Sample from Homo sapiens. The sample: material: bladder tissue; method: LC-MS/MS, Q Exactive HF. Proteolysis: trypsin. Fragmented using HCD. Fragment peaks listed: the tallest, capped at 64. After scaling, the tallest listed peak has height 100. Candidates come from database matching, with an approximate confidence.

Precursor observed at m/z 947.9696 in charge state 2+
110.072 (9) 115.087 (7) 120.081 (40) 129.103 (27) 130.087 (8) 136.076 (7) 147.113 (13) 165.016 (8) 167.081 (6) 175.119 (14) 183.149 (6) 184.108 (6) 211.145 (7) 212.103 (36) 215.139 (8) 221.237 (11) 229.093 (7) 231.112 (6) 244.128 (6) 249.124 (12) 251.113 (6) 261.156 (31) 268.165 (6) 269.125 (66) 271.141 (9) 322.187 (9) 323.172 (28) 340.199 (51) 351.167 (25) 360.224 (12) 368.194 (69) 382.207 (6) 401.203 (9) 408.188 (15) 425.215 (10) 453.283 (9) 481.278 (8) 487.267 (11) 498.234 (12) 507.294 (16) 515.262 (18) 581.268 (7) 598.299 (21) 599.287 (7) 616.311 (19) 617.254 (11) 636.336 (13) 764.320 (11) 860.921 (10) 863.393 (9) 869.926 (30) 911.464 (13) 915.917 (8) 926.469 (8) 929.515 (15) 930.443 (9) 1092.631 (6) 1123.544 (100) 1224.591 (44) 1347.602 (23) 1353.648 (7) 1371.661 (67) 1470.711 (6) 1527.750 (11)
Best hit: (carb)-LPNGVFTPDFQEFVNK
Probability correct: 99%
Not ruled out: nothing close
Cleavages seen: 12 of 15; Species: Homo sapiens; Stretches of unproven order: P2-N3, P8-D9, F10-Q11
Ions assigned:
110.072 (9)(?) 115.087 (7)(?) 120.081 (40)(immonium F) 129.103 (27)(a1) 130.087 (8)(y1-NH3) 136.076 (7)(?) 147.113 (13)(y1) 165.016 (8)(?) 167.081 (6)(?) 175.119 (14)(?) 183.149 (6)(?) 184.108 (6)(internal PN-CO) 211.145 (7)(?) 212.103 (36)(internal PN) 215.139 (8)(?) 221.237 (11)(?) 229.093 (7)(?) 231.112 (6)(internal FT-H2O) 244.128 (6)(y2-NH3) 249.124 (12)(internal FT) 251.113 (6)(?) 261.156 (31)(y2) 268.165 (6)(?) 269.125 (66)(internal PNG) 271.141 (9)(internal NGV) 322.187 (9)(?) 323.172 (28)(?) 340.199 (51)(a3) 351.167 (25)(b3-NH3) 360.224 (12)(y3) 368.194 (69)(b3) 382.207 (6)(?) 401.203 (9)(?) 408.188 (15)(b4-NH3) 425.215 (10)(b4) 453.283 (9)(?) 481.278 (8)(?) 487.267 (11)(?) 498.234 (12)(?) 507.294 (16)(y4) 515.262 (18)(internal PNGVF) 581.268 (7)(?) 598.299 (21)(?) 599.287 (7)(?) 616.311 (19)(internal PNGVFT) 617.254 (11)(internal PDFQE) 636.336 (13)(y5) 764.320 (11)(?) 860.921 (10)(y15-H2O^2) 863.393 (9)(?) 869.926 (30)(y15^2) 911.464 (13)(y7) 915.917 (8)(?) 926.469 (8)(?) 929.515 (15)(?) 930.443 (9)(?) 1092.631 (6)(?) 1123.544 (100)(y9) 1224.591 (44)(y10) 1347.602 (23)(?) 1353.648 (7)(y11-H2O) 1371.661 (67)(y11) 1470.711 (6)(?) 1527.750 (11)(y13)